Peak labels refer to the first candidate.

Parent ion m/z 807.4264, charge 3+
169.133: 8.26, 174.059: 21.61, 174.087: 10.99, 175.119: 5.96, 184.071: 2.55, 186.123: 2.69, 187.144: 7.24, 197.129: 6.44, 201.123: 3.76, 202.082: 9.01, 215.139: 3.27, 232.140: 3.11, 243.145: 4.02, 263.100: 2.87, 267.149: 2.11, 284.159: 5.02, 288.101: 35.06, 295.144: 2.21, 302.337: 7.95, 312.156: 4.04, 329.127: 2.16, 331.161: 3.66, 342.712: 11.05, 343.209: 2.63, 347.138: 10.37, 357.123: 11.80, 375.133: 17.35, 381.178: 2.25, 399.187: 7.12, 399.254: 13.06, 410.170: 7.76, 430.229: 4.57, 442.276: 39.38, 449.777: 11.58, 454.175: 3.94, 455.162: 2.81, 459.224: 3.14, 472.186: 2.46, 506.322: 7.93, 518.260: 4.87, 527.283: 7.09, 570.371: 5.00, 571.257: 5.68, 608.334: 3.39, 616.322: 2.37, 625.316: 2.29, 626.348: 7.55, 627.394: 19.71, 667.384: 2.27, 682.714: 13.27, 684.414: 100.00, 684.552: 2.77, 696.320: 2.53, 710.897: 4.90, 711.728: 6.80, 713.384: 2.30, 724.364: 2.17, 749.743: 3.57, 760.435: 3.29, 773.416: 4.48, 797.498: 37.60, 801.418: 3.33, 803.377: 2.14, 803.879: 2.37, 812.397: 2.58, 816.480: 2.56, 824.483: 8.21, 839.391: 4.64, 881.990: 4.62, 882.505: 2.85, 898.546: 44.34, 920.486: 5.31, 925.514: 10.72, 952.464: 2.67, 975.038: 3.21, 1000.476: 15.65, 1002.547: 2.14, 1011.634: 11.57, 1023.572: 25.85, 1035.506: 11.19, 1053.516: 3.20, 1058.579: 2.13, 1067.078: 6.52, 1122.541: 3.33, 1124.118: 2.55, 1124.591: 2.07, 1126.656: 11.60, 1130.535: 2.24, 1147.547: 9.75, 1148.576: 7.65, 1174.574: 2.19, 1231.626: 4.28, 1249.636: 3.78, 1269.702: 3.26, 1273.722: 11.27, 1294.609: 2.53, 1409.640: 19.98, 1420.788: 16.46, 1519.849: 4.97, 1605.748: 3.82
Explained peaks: 684.414: y7, 898.546: y9, 442.276: y4, 797.498: y8, 288.101: b2, 1023.572: y19^2+, 174.059: b1, 1409.640: b12, 627.394: y6, 375.133: b3, 1420.788: y13, 1000.476: b9, 682.714: y19^3+, 399.254: y8^2+, 357.123: b3-H2O, 1126.656: y11, 449.777: y9^2+, 1011.634: y10, 1273.722: y12, 342.712: y7^2+, 174.087: internal-NS-CO, 925.514: y17^2+, 347.138: a3, 1147.547: b10, 202.082: internal-NS, 169.133: internal-PV-CO, 824.483: y15^2+, 506.322: y10^2+, 410.170: internal-FFD, 626.348: internal-PVSDKV, 187.144: internal-IT-CO, 399.187: internal-PVSD, 527.283: internal-PVSDK, 711.728: y20^3+, 1067.078: y20^2+, 197.129: internal-PV, 175.119: y1, 571.257: b5, 284.159: internal-SPV, 570.371: y5, 1519.849: y14, 710.897: y13^2+, 881.990: y16^2+, 430.229: internal-VSDK, 243.145: internal-GGK, 454.175: b4-H2O, 1605.748: b14-H2O, 331.161: internal-SDK, 749.743: y21^3+, 801.418: p-H2O^3+, 760.435: y14^2+, 215.139: internal-IT, 975.038: y18^2+, 232.140: y2, 263.100: internal-FD, 455.162: b4-NH3, 186.123: internal-GK, 812.397: b14^2+, 1124.118: y21^2+, 184.071: internal-NS-H2O, 1294.609: b11, 696.320: b12-H2O^2+, 472.186: b4, 803.879: b14-NH3^2+, 667.384: y7-NH3, 295.144: internal-FF, 803.377: b14-H2O^2+, 1058.579: y20-NH3^2+, 267.149: internal-FF-CO
Proposed sequence: [Acetyl]-MNSPVSDKVFFDITIGGKPLGR (0.99)
Modifications: acetylation on the N-terminus
Formula: C109H174N28O32S
Intensity explained: 87%
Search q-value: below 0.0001
Observed mass: 2419.257 Da

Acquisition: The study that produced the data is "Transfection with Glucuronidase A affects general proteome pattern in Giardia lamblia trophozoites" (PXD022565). Source organism: Giardia duodenalis assemblage B. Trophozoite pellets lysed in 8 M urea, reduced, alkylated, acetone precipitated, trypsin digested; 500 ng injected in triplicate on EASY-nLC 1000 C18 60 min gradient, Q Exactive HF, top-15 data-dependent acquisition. Conditions of this sample: strain: WBC6; material: trophozoites; genotype: wild type (untransfected); medium: modified TYI-S-33. Enzymatic digestion was performed using trypsin. The instrument in this experiment was Q Exactive HF; ions were fragmented by HCD.